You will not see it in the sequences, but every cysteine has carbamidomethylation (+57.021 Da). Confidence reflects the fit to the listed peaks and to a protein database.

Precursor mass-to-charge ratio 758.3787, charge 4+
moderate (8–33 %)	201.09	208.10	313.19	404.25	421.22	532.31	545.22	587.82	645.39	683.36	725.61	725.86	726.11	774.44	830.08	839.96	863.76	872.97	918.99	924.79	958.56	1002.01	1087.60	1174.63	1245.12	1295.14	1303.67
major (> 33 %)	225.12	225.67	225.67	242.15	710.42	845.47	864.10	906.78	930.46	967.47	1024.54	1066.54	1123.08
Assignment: LQAETDQLEEEKAELESEIAELQKEK (0.99)
Molecular formula: C128H212N32O52 | Monoisotopic mass: 3029.4928 Da | Error: -2.4 ppm | Bonds covered: 17 of 25 | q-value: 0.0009 | Protein match: Protein FosB (FOSB, P53539) | Precursor neutral mass: 3029.486 Da
Peak annotations: int AE 201.09 | b2-NH3 225.12 | b2 242.15 | b3 313.19 | y3 404.25 | y4 532.31 | y10^2+ 587.82 | y5 645.39 | y6 774.44 | y21^3+ 830.08 | y7 845.47 | y22^3+ 863.76 | y22^3+ M+1 864.10 | y15^2+ 872.97 | y23^3+ 906.78 | y24^3+ 930.46 | y8 958.56 | y17^2+ 1002.01 | y18^2+ 1066.54 | y9 1087.60 | y19^2+ 1123.08 | y10 1174.63 | y22^2+ 1295.14 | y11 1303.67

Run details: Proteolysis was carried out with trypsin. Note that the data were acquired on Orbitrap Exploris 480 with HCD fragmentation.